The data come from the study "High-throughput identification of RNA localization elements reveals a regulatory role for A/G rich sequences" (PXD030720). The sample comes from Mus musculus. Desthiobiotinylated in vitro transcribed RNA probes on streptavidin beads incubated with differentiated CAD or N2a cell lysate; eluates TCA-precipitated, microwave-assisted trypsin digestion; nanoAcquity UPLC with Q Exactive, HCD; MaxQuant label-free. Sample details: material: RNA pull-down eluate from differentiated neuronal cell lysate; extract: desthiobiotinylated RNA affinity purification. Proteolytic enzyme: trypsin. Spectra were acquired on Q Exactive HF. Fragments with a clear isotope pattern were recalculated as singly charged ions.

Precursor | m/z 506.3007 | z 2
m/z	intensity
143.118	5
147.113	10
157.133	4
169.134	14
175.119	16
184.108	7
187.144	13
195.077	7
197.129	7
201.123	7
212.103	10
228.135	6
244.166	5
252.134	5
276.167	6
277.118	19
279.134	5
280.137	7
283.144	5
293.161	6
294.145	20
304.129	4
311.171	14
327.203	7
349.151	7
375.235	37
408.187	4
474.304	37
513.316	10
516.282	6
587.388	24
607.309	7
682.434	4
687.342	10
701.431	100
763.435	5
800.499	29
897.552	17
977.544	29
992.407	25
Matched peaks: 175.119 y(1)+ +R | 276.167 y(2)+ +T | 375.235 y(3)+ +V | 474.304 y(4)+ +V | 587.388 y(5)+ +L | 701.431 y(6)+ +N | 800.499 y(7)+ +V | 897.552 y(8)+ +P | 212.103 b(2)+ +NP | 311.171 b(3)+ +V | 195.077 b(2)-NH3+ | 293.161 b(3)-H2O+ | 294.145 b(3)-NH3+ | 408.187 b(4)-NH3+ | 184.108 a(2)+ | 169.134 internal PV-CO | 197.129 internal PV | 201.123 internal VT | 228.135 internal NL | 327.203 internal VNL
Possible sequences:
1. NPVNLVVTR (99%)
Intensity explained: 67%
Observed mass: 1010.587 Da